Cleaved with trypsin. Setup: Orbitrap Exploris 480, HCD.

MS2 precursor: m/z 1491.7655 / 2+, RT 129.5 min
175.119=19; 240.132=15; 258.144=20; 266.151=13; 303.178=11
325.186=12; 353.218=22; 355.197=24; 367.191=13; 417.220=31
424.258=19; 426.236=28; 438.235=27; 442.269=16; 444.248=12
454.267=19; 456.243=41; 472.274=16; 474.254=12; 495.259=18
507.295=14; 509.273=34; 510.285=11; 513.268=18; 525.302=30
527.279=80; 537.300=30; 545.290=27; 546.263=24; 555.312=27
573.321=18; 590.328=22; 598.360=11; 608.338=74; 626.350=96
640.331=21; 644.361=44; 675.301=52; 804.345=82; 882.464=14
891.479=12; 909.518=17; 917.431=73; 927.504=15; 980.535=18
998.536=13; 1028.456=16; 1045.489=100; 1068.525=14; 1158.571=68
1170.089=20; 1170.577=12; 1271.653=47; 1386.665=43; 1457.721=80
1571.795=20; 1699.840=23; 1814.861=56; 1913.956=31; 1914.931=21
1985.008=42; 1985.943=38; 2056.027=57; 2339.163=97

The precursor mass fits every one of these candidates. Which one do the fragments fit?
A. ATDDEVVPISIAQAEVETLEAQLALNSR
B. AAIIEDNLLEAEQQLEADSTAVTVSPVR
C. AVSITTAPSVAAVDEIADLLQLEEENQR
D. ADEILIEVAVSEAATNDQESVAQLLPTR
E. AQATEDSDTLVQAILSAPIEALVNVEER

C, AVSITTAPSVAAVDEIADLLQLEEENQR.

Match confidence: secure
Assigned peaks:
175.12 → y1
240.13 → b3-H2O
258.14 → b3
303.18 → y2
353.22 → b4-H2O
355.20 → internal APSV
417.22 → y3
426.24 → internal PSVAA
454.27 → b5-H2O
472.27 → b5
525.30 → internal PSVAAV
546.26 → y4
555.31 → b6-H2O
573.32 → b6
626.35 → b7-H2O
644.36 → b7
675.30 → y5
804.35 → y6
917.43 → y7
927.50 → b10
980.54 → b11-H2O
998.54 → b11
1028.46 → y8-NH3
1045.49 → y8
1158.57 → y9
1170.09 → y21++
1271.65 → y10
1386.67 → y11
1457.72 → y12
1699.84 → y14
1814.86 → y15
1913.96 → y16
1985.01 → y17
2056.03 → y18
2339.16 → y21